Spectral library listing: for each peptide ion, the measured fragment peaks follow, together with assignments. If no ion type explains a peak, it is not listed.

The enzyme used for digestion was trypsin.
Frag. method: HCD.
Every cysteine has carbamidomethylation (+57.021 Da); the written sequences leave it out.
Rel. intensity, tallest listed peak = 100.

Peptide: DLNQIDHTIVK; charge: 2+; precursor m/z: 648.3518
-----
147.113: 34 (y1)
201.123: 100 (a2)
229.118: 26 (b2)
246.181: 30 (y2)
343.165: 10 (b3)
357.177: 29 (int QID)
471.220: 13 (b4)
534.297: 21 (y9 2+)
597.367: 16 (y5)
712.394: 29 (y6)
825.476: 19 (y7)
1067.585: 17 (y9)
-----
Chance of being right: 0.99